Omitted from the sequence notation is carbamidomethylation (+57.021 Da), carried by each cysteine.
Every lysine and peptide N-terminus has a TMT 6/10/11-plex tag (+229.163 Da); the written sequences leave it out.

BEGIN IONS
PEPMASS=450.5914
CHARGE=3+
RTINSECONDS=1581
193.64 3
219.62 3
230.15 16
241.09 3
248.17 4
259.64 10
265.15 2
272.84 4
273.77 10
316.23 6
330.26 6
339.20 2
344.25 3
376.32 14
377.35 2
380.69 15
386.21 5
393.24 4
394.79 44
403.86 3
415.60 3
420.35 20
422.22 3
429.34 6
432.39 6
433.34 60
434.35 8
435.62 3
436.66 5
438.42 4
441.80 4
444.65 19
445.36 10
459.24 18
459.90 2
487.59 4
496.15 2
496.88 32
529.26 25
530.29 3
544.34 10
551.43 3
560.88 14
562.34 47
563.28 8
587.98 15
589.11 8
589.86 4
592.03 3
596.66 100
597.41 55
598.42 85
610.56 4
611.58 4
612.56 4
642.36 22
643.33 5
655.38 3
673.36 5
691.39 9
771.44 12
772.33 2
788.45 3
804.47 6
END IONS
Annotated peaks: y1 +K 376.32; y2 +G 433.34; y3 +E 562.34; y4 +E 691.39; y5 +L 804.47; b2^2+ +RC 273.77; b4 +LE 788.45; b4^2+ 394.79; b5^2+ +E 459.24; y3-H2O 544.34; b2-NH3 529.26; b3-NH3 642.36; parent-H2O^3+ 444.65; y1 M+1 377.35; y2 M+1 434.35; b2-NH3 M+1 530.29; y3 M+1 563.28; b3-NH3 M+1 643.33
Top hit: RCLEEGK
Match confidence: very strong
Alternatives: -
Mods: only the fixed ones
Elemental formula: C51[13C]8H102N14[15N]2O17S
Calculated monoisotopic mass: 1348.7539 Da
Mass error: -1.1 ppm
Matched intensity: 38%
Bond coverage: 5 of 6
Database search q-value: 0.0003
Taxon: Homo sapiens
Precursor neutral mass: 1348.752 Da
Order not fixed by the main ion series: R1-C2

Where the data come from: The sample derives from Homo sapiens. The sample: fraction: 18. The proteins had been digested by trypsin. Peptides were fragmented with CID and the spectra were recorded on Orbitrap Fusion Lumos. Fragment masses are of low resolution, good to about 0.5 m/z.